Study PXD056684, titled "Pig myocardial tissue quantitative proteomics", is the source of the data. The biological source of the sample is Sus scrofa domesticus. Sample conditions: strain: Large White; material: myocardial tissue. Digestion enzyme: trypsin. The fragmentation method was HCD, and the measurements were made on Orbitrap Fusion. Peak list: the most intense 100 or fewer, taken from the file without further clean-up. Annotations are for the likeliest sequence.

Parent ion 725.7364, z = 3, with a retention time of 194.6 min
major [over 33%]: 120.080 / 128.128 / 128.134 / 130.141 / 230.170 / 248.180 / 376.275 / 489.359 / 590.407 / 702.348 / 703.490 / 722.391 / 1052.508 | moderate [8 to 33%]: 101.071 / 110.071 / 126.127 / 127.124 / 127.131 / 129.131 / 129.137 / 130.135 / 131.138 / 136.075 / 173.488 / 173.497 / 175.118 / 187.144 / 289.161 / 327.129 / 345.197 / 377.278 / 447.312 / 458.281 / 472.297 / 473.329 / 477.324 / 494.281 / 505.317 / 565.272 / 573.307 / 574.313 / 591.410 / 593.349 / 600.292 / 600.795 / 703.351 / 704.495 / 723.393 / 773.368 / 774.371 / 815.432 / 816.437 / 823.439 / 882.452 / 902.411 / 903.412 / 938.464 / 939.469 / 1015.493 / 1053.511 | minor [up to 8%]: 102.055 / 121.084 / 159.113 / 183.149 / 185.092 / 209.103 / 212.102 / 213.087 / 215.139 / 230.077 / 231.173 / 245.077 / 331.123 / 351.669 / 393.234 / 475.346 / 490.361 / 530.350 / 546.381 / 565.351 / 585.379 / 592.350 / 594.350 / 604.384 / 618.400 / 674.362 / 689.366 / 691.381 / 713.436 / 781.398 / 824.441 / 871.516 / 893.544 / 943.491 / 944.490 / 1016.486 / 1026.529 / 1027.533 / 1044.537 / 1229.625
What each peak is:
102.055 → E immonium
120.080 → F immonium
121.084 → F immonium M+1
126.127 → tag reporter
127.124 → tag reporter
127.131 → tag reporter
128.128 → tag reporter
128.134 → tag reporter
129.131 → tag reporter
129.137 → tag reporter
130.135 → tag reporter
130.141 → tag reporter
131.138 → tag reporter
136.075 → Y immonium
230.170 → tag ion
231.173 → tag ion M+1
331.123 → int(TDN)
376.275 → y1
377.278 → y1 M+1
393.234 → b1
489.359 → y2
490.361 → y2 M+1
494.281 → b2
565.351 → a3
590.407 → y3
591.410 → y3 M+1
593.349 → b3
594.350 → b3 M+1
703.490 → y4
704.495 → y4 M+1
722.391 → b4
723.393 → b4 M+1
823.439 → b5
824.441 → b5 M+1
938.464 → b6
939.469 → b6 M+1
1052.508 → b7
1053.511 → b7 M+1
Best candidate: [+229.1629]-YTVETDNFSSVLTIK[+229.1629]
How sure: 99%
PTMs: a TMT 6/10/11-plex tag on the N-terminus and a TMT 6/10/11-plex tag on K15
Molecular formula: C93[13C]8H161N19[15N]2O31
Matched intensity: 59%
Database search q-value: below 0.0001
Precursor neutral mass: 2174.187 Da
Order not fixed by the main ion series: F8-V11